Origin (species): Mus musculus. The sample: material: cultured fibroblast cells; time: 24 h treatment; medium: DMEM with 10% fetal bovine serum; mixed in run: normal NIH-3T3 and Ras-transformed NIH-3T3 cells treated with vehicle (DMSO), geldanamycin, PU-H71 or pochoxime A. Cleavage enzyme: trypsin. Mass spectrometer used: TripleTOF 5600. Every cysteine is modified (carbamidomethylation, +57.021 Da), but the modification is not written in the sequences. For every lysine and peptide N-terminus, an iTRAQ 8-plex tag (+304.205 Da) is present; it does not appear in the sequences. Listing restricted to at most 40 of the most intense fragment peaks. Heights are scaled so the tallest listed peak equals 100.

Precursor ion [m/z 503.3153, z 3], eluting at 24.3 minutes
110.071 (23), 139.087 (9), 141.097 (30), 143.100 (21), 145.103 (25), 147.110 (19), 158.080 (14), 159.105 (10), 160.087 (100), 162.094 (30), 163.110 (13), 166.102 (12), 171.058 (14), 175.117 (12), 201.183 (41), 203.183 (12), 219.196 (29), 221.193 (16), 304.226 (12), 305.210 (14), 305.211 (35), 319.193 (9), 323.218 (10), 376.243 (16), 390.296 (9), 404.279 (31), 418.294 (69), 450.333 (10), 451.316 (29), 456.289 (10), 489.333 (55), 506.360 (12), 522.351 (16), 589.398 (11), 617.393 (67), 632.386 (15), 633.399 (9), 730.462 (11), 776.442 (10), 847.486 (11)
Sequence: LAQIQQAK
How sure: 0.99
Not ruled out: nothing close
Elemental formula: C53[13C]14H118N18[15N]2O18; Monoisotopic mass: 1506.9343 Da; Error: -6.8 ppm; Cleavages seen: 6 of 7; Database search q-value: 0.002; Protein: Double-stranded RNA-binding protein Staufen homolog 1 (Stau1, Q9Z108); Position in protein: 201-208; Taxon: Mus musculus; Measured neutral mass: 1506.924 Da
Fragment annotation:
b1 418.294
b3 617.393
b2 489.333
whole tag 305.211
y1 451.316
y2 522.351
a3 589.398
b4 730.462
y3-NH3 633.399
a1 390.296